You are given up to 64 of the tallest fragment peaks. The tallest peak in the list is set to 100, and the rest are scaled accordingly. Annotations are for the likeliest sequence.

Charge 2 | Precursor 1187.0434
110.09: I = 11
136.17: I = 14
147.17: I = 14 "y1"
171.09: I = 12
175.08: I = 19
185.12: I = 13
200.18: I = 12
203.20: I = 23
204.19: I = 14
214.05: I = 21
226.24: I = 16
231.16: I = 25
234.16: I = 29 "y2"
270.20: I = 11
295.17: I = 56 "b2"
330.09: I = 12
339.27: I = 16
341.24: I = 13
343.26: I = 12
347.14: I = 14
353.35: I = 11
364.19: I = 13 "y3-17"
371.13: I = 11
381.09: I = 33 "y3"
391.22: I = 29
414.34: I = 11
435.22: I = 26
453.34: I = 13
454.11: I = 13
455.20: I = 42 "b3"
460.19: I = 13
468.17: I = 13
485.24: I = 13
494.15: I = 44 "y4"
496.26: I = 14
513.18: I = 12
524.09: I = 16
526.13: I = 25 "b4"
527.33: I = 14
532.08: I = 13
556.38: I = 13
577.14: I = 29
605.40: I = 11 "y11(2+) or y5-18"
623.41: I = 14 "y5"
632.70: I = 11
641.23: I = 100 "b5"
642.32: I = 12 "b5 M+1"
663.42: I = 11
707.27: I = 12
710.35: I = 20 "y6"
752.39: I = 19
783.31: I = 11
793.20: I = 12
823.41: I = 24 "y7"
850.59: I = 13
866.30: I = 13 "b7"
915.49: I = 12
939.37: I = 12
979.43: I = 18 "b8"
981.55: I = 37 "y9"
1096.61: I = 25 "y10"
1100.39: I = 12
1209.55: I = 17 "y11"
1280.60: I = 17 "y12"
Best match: M[+15.9949]M[+15.9949]C[+57.0215]ADPQLNALDGTLSELFSK [near certain]
Explained intensity: 47% | Backbone bonds with an ion: 17 of 20 | Observed mass: 2372.072 Da | Order not shown by the fragments: P6-Q7, G13-T14

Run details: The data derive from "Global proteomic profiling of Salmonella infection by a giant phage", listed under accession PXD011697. The material is from Salmonella phage SPN3US. Proteins were subjected to digestion with trypsin. The instrument in this experiment was Orbitrap Fusion Lumos. Low-resolution MS/MS; allow 0.5 m/z on fragment masses.